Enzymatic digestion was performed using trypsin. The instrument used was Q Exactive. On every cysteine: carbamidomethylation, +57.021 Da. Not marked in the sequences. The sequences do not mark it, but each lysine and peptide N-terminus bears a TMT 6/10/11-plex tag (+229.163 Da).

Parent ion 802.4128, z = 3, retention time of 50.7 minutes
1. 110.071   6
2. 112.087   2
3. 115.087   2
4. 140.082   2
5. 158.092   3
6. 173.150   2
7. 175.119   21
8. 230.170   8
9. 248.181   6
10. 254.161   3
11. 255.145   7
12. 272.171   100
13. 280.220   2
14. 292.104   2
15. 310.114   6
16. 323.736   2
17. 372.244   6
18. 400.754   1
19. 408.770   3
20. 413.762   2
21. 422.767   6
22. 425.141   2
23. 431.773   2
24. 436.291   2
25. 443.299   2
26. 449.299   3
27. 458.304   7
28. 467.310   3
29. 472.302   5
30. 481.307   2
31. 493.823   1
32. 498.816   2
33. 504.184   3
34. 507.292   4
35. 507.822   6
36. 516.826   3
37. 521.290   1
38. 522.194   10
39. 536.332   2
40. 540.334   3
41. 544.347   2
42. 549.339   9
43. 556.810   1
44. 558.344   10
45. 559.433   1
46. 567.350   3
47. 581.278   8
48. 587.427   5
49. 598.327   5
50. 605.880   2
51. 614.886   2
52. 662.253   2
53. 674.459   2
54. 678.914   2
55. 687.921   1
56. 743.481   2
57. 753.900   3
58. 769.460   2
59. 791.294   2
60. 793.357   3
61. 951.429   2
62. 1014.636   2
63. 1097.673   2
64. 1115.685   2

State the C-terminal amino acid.
R, that is, arginine.

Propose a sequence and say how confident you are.
KSS[Phospho]TVATLQGTPDHGDPR (prob. 90%)

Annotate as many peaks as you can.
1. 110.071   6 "immonium H"
2. 112.087   2 "immonium R-NH3"
3. 115.087   2 "unknown"
4. 140.082   2 "unknown"
5. 158.092   3 "y1-NH3+"
6. 173.150   2 "unknown"
7. 175.119   21 "y1+"
8. 230.170   8 "tag ion"
9. 248.181   6 "unknown"
10. 254.161   3 "y2-H2O+"
11. 255.145   7 "y2-NH3+"
12. 272.171   100 "y2+"
13. 280.220   2 "unknown"
14. 292.104   2 "unknown"
15. 310.114   6 "internal DHG"
16. 323.736   2 "unknown"
17. 372.244   6 "b3-H3PO4++"
18. 400.754   1 "unknown"
19. 408.770   3 "unknown"
20. 413.762   2 "unknown"
21. 422.767   6 "b4-H3PO4++"
22. 425.141   2 "internal DHGD"
23. 431.773   2 "unknown"
24. 436.291   2 "unknown"
25. 443.299   2 "unknown"
26. 449.299   3 "unknown"
27. 458.304   7 "unknown"
28. 467.310   3 "unknown"
29. 472.302   5 "b5-H3PO4++"
30. 481.307   2 "unknown"
31. 493.823   1 "unknown"
32. 498.816   2 "unknown"
33. 504.184   3 "unknown"
34. 507.292   4 "unknown"
35. 507.822   6 "b6-H3PO4++"
36. 516.826   3 "unknown"
37. 521.290   1 "b5++"
38. 522.194   10 "internal PDHGD"
39. 536.332   2 "unknown"
40. 540.334   3 "unknown"
41. 544.347   2 "unknown"
42. 549.339   9 "unknown"
43. 556.810   1 "b6++"
44. 558.344   10 "b7-H3PO4++"
45. 559.433   1 "a1+"
46. 567.350   3 "unknown"
47. 581.278   8 "y5+"
48. 587.427   5 "b1+"
49. 598.327   5 "b7-H2O++"
50. 605.880   2 "unknown"
51. 614.886   2 "b8-H3PO4++"
52. 662.253   2 "unknown"
53. 674.459   2 "b2+"
54. 678.914   2 "b9-H3PO4++"
55. 687.921   1 "unknown"
56. 743.481   2 "b3-H3PO4+"
57. 753.900   3 "unknown"
58. 769.460   2 "unknown"
59. 791.294   2 "unknown"
60. 793.357   3 "y7+"
61. 951.429   2 "y9+"
62. 1014.636   2 "b6-H3PO4+"
63. 1097.673   2 "unknown"
64. 1115.685   2 "b7-H3PO4+"

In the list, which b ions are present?
b1, b2, b5 and b6.

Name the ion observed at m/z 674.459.
Identity of m/z 674.459: b2+ - the first 2 residues (KS), charge 1+.